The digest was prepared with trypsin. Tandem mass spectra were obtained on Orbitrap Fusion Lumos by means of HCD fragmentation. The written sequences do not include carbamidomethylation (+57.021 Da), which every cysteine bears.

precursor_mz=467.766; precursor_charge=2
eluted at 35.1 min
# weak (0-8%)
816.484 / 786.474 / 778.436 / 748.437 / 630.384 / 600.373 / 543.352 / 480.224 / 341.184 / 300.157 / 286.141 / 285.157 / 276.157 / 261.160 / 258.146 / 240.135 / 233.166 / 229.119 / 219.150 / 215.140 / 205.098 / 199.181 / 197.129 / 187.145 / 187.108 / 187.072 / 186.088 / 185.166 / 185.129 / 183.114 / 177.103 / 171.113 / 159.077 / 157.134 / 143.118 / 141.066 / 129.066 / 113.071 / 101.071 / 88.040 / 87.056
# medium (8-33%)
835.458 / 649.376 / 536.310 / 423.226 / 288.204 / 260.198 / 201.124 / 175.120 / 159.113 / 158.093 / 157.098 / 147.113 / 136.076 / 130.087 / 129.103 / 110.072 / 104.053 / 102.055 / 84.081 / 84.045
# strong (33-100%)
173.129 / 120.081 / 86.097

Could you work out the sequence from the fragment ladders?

A neutral mass of 933.517 Da follows from the precursor at m/z 467.766 with charge 2+.

Beginning at water plus a proton (19.018), read the y ions from the C-terminus:
y1 147.113: +128.095 = K
y2 276.157: +129.044 = E
y3 423.226: +147.069 = F
y4 536.310: +113.084 = L/I
y6 778.436: +242.126 = possibly E + L/I, or K + N (order not shown)
y7 835.458: +57.022 = G
Last y -> MH+ (whole peptide): 99.07 = V

From the N-terminus, the b series, with one proton (1.007) as its origin:
b? 157.098: +156.091 = possibly R, or G + V (order not shown)
b? 286.141: +129.043 = E

Joining the ladders at b 286.141 and y 536.310: 113.08 = L/I

The matched peptide reads VGEILFEK and has a calculated mass of 933.517 Da. Note that the steps do not separate L from I.

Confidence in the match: 99%
Explained peaks:
86.097 → L/I immonium
120.081 → F immonium
129.103 → a2
835.458 → y7
147.113 → y1
84.081 → K-NH3 immonium
84.045 → E-H2O immonium
157.098 → b2
130.087 → y1-NH3
102.055 → E immonium
423.226 → y3
536.310 → y4
233.166 → LF-CO internal
276.157 → y2
286.141 → b3
258.146 → a3
778.436 → y6
159.077 → GE-CO internal
300.157 → GEI internal
187.072 → GE internal
261.160 → LF internal